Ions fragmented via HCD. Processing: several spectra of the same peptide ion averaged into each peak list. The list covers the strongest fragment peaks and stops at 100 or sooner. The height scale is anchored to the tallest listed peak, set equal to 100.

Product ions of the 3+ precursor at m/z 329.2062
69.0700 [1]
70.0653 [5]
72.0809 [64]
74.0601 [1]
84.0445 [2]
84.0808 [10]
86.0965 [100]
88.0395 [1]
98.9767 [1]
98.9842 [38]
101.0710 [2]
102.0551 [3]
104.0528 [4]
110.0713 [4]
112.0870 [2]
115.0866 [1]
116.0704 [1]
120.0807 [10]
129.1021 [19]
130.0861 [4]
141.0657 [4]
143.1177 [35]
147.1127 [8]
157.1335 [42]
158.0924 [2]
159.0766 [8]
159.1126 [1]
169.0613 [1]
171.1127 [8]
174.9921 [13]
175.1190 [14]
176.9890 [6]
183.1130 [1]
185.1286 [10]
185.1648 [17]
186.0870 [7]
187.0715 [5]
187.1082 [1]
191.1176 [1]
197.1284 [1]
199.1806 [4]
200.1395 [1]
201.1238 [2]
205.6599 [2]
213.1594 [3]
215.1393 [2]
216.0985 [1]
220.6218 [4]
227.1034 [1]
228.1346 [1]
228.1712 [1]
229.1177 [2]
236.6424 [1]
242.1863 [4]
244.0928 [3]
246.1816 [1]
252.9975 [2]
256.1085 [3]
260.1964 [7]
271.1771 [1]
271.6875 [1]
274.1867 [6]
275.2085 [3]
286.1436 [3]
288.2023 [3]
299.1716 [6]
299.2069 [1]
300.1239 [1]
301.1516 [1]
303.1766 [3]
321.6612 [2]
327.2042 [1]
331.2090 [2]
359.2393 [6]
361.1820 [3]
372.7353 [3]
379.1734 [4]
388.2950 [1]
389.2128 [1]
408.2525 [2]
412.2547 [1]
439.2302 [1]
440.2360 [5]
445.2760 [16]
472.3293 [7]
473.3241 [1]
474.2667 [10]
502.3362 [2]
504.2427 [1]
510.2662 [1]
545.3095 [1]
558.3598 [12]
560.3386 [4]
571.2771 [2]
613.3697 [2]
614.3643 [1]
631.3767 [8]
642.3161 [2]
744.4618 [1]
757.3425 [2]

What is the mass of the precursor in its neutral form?
984.597 Da [(m/z − 1.00728) × 3].

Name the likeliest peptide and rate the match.
AVAIENLKK (prob. 99%)

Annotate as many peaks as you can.
72.0809: Imm-V; 74.0601: y(1)++; 84.0445: Imm-E-H2O; 84.0808: Imm-K-NH3; 86.0965: Imm-L/I; 102.0551: Imm-E; 129.1021: y(1)-H2O; 130.0861: y(1)-NH3; 143.1177: a(2); 147.1127: y(1); 171.1127: b(2); 275.2085: y(2); 372.7353: y(6)++; 388.2950: y(3); 408.2525: y(7)++; 502.3362: y(4); 613.3697: y(5)-H2O; 614.3643: y(5)-H2O M+1; 631.3767: y(5); 744.4618: y(6)

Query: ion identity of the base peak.
m/z 86.0965 = Imm-L/I; the immonium ion of leucine or isoleucine.

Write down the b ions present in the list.
b2.

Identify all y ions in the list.
y1, y2, y3, y4, y5, y6 and y7.